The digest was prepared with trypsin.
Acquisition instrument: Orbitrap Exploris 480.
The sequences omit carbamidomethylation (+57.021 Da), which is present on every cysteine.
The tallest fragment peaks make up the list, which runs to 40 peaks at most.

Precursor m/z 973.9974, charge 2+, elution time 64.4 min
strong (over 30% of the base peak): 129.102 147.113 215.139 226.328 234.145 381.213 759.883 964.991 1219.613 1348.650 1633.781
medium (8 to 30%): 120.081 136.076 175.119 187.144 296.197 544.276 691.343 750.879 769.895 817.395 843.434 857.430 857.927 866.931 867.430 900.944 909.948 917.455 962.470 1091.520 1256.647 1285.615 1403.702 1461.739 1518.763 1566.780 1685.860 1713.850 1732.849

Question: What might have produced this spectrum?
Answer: LTVDGLEKERDFYFSK
Posterior probability: 99%
Runners-up: none close

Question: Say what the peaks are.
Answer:
- 147.113: y1
- 234.145: y2
- 381.213: y3
- 544.276: y4
- 691.343: y5
- 962.470: y7
- 1091.520: y8
- 1219.613: y9
- 1348.650: y10
- 1461.739: y11
- 1518.763: y12
- 759.883: y12²⁺
- 1633.781: y13
- 817.395: y13²⁺
- 1732.849: y14
- 866.931: y14²⁺
- 917.455: y15²⁺
- 215.139: b2
- 1256.647: b11
- 1566.780: b13
- 1713.850: b14
- 857.430: b14²⁺
- 900.944: b15²⁺
- 129.102: y1-H2O
- 750.879: y12-H2O²⁺
- 857.927: y14-H2O²⁺
- 296.197: b3-H2O
- 187.144: a2
- 1685.860: a14
- 964.991: prec-H2O²⁺
- 120.081: imm(F)
- 136.076: imm(Y)
- 867.430: y14²⁺+i

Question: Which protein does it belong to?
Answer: Microtubule-associated protein RP/EB family member 3 (Mapre3, Q5XIT1), residues 214 to 229.

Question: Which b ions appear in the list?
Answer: b2, b11, b13, b14 and b15.

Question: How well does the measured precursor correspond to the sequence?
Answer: The calculated m/z equals 973.9965; accordingly, the error equals +0.9 ppm.